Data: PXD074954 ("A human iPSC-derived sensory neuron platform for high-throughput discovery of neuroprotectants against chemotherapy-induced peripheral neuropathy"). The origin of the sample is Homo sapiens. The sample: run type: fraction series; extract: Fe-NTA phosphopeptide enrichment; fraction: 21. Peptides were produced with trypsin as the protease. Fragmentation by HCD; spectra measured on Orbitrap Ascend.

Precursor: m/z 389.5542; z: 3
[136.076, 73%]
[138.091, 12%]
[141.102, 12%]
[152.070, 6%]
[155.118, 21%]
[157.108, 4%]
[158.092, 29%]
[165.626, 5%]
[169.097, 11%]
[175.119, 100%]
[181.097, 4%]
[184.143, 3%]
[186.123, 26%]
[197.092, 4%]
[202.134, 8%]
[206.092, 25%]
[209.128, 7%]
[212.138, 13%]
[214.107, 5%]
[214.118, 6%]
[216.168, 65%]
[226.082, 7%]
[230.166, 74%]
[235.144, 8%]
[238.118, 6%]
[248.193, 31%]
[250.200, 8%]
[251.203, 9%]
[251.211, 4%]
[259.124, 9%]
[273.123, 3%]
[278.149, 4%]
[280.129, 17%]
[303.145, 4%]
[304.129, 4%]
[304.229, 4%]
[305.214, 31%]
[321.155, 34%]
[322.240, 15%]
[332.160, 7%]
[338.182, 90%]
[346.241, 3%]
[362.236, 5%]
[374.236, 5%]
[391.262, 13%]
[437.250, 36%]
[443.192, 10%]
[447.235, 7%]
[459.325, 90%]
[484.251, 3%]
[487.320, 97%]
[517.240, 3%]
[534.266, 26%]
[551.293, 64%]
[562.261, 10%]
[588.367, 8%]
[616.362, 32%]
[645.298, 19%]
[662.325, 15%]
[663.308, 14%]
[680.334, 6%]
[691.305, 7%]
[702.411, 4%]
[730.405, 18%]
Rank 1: (tmtpro)-S(-h2o)LENVYR 90%
Theoretical neutral mass: 1165.6416 Da
Matched intensity: 63%
From protein: DENN domain-containing protein 2A (DENND2A, Q9ULE3)
Protein positions: 246-252
Taxon: Homo sapiens
Residues whose order the peaks leave open: none
What each peak is:
136.08 → imm(Y)
157.11 → y1-H2O
158.09 → y1-NH3
175.12 → y1
186.12 → int(NV-CO)
214.12 → int(NV)
305.21 → whole tag
321.16 → y2-NH3
332.16 → y5-NH3++
338.18 → y2
346.24 → a1
374.24 → b1
437.25 → y3
459.33 → a2
487.32 → b2
534.27 → y4-NH3
551.29 → y4
588.37 → a3
616.36 → b3
662.33 → y5-H2O
663.31 → y5-NH3
680.33 → y5
702.41 → a4
730.41 → b4